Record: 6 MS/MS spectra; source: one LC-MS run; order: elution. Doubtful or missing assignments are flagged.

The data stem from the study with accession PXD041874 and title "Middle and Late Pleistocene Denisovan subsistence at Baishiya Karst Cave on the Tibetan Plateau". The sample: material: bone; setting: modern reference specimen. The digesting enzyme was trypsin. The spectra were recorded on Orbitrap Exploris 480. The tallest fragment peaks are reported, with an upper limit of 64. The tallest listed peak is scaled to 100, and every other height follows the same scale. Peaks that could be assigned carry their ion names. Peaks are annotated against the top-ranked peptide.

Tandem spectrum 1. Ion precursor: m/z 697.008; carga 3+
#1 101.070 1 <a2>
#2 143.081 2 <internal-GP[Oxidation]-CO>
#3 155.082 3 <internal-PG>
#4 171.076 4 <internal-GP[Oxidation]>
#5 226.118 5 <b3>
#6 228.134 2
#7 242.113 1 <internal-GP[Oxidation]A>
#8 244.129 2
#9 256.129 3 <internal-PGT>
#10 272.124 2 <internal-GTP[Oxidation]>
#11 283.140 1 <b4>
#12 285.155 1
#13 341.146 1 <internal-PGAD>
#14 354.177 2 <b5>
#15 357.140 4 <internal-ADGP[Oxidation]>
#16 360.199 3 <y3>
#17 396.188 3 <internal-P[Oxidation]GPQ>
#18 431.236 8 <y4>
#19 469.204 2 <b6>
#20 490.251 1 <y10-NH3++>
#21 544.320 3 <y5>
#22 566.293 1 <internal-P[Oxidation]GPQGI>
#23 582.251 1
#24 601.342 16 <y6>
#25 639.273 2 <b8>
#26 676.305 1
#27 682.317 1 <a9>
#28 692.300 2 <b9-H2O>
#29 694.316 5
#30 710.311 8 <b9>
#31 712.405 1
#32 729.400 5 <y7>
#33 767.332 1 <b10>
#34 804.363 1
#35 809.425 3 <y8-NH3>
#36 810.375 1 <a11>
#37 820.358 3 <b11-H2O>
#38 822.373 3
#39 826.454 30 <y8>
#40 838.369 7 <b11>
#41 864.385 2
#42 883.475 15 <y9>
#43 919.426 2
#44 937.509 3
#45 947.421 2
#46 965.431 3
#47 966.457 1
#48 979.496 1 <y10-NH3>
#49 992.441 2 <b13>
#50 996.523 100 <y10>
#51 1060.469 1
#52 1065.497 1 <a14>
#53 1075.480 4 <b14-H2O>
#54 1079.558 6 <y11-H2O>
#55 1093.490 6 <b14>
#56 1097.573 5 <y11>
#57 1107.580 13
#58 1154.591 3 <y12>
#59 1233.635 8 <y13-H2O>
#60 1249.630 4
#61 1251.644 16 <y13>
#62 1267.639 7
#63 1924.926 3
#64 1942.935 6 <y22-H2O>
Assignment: GAPGADGP[Oxidation]AGAPGTP[Oxidation]GPQGIAGQR
Certainty: favoured

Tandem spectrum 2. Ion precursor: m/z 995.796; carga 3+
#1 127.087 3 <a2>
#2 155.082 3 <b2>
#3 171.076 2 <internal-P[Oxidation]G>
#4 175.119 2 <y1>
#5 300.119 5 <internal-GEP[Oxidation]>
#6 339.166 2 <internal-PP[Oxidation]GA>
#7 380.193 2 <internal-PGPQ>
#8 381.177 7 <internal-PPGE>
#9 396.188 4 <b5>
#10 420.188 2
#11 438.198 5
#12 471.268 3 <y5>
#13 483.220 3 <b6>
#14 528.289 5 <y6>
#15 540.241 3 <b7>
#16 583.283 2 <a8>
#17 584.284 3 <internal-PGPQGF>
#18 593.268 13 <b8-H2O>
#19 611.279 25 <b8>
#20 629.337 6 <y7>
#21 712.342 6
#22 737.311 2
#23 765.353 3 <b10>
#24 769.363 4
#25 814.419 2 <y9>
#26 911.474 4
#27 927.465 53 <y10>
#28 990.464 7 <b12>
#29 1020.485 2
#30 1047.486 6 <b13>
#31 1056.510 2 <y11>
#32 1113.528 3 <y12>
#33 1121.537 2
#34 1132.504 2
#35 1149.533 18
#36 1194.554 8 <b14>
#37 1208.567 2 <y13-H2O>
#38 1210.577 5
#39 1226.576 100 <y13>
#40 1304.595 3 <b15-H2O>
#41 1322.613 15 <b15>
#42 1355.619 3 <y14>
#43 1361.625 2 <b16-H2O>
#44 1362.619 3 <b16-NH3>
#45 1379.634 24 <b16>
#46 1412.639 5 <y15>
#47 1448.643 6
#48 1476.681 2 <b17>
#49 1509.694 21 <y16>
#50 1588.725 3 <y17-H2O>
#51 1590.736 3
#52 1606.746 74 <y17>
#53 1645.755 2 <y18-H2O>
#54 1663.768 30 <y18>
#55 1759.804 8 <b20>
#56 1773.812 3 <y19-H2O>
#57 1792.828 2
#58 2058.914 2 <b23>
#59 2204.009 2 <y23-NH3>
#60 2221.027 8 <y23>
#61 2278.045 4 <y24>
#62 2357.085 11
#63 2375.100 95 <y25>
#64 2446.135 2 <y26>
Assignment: GPP[Oxidation]GASGAPGPQGFQGPPGEP[Oxidation]GEP[Oxidation]GQTGPAGAR
Certainty: favoured

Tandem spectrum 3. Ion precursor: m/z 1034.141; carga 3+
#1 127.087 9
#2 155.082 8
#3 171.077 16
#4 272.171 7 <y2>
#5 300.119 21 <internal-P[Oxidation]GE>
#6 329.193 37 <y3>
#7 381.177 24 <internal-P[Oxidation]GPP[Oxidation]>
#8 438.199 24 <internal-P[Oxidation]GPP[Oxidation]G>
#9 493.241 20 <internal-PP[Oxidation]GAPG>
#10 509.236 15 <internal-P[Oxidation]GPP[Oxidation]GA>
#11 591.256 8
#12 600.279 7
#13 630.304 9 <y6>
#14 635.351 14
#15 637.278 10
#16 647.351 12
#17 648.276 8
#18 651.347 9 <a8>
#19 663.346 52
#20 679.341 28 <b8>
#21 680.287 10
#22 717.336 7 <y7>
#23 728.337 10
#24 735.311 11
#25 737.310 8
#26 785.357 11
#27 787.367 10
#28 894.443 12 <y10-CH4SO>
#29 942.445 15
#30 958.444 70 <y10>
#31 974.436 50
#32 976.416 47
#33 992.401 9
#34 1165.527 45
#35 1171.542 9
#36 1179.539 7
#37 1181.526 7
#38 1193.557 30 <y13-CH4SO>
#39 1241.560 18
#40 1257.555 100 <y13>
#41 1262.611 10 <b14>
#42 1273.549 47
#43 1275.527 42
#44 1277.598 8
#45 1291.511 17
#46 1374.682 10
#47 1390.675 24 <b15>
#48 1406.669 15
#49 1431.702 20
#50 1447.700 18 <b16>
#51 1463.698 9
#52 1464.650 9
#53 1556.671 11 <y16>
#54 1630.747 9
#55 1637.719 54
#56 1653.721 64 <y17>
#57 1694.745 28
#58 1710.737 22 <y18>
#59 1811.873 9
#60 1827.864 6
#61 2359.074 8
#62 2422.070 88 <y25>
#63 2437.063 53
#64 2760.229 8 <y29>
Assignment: GLP[Oxidation]GPP[Oxidation]GAPGPQGFQGPP[Oxidation]GEP[Oxidation]GEP[Oxidation]GASGPM[Oxidation]GPR
Certainty: outside chance
Alternative assignments: GLP[Oxidation]GPP[Oxidation]GAPGPQGFQGPP[Oxidation]GEP[Oxidation]GEP[Oxidation]GASGP[Oxidation]MGPR (outside chance); GLP[Oxidation]GPPGAP[Oxidation]GPQGFQGPP[Oxidation]GEP[Oxidation]GEP[Oxidation]GASGPM[Oxidation]GPR (outside chance); GLPGPP[Oxidation]GAP[Oxidation]GPQGFQGPP[Oxidation]GEP[Oxidation]GEP[Oxidation]GASGPM[Oxidation]GPR (outside chance)
Same sequence; the site is what is uncertain.

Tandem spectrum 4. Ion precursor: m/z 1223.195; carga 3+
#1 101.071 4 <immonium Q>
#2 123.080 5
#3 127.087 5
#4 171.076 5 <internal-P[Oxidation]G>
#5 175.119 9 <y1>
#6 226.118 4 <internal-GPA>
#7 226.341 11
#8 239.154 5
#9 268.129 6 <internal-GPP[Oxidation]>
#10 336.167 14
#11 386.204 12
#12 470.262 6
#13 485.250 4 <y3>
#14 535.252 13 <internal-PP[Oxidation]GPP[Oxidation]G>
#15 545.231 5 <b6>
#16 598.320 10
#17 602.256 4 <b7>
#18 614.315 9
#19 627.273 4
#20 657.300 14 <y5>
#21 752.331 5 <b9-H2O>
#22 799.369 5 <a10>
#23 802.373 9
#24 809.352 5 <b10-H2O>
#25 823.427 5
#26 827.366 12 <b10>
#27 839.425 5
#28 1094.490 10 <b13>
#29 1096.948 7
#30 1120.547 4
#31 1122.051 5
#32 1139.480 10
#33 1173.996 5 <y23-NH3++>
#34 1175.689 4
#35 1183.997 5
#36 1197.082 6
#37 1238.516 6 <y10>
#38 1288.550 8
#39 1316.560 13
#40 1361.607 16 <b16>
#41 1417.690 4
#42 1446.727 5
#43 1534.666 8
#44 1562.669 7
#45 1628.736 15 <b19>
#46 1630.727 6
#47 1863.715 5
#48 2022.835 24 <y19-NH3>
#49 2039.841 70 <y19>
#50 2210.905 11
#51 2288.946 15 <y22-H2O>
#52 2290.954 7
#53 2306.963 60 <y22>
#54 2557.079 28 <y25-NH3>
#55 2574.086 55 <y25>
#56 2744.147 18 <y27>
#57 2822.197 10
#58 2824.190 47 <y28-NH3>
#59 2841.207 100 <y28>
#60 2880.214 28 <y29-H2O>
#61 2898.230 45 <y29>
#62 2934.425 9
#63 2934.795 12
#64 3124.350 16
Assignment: GSQGSQGPAGPP[Oxidation]GPP[Oxidation]GP[Oxidation]PGP[Oxidation]P[Oxidation]GPSGGGYDFGFDGDFYR
Certainty: outside chance
Alternative assignments: GSQGSQGPAGPP[Oxidation]GP[Oxidation]PGPP[Oxidation]GP[Oxidation]P[Oxidation]GPSGGGYDFGFDGDFYR (outside chance)
Same sequence; the site is what is uncertain.

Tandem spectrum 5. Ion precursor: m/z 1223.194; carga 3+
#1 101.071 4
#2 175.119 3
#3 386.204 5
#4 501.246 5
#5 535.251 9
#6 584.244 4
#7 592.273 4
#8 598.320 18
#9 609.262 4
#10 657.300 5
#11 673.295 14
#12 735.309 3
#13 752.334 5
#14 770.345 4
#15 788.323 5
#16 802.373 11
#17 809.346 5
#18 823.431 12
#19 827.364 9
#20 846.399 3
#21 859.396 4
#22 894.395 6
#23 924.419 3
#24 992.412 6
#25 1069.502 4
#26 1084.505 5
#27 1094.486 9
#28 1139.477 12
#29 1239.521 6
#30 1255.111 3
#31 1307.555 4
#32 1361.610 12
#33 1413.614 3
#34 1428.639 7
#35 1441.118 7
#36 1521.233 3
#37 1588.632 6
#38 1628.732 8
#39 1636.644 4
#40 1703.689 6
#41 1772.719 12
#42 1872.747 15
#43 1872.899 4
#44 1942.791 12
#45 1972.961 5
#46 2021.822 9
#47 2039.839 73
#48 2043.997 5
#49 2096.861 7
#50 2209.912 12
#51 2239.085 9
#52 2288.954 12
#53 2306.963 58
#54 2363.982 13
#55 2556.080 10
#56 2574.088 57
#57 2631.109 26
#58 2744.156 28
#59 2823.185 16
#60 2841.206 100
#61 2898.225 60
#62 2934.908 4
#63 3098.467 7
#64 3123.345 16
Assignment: no reliable match

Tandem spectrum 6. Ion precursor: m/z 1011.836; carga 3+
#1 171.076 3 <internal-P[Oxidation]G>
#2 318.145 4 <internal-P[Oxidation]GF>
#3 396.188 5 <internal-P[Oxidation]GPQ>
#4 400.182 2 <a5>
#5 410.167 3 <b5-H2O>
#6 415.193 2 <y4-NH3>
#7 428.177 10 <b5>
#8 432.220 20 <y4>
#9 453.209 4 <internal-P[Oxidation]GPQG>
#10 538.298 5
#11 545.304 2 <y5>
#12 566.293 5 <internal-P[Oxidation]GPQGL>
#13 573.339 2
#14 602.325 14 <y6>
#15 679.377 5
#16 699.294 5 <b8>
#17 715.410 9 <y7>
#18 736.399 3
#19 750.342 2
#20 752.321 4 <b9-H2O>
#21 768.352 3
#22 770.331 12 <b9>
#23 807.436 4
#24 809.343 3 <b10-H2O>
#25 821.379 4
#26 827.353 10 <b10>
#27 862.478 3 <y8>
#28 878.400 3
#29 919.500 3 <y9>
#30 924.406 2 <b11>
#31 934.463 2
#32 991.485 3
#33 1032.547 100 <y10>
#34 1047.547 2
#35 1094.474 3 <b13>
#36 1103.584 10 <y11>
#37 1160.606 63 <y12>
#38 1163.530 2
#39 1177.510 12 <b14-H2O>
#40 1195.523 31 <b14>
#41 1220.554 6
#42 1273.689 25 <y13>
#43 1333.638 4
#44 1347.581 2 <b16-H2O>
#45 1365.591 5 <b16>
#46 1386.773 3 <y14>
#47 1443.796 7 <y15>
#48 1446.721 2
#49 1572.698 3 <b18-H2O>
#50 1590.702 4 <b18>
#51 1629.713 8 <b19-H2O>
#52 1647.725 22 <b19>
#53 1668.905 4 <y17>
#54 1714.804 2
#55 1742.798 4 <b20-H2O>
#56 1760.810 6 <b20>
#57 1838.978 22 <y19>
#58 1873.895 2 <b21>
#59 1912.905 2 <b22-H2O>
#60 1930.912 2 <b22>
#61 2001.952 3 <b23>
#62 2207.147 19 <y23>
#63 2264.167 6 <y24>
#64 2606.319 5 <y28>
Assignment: GPSGEP[Oxidation]GTAGPP[Oxidation]GTP[Oxidation]GPQGLLGAP[Oxidation]GFLGLP[Oxidation]GSR
Certainty: favoured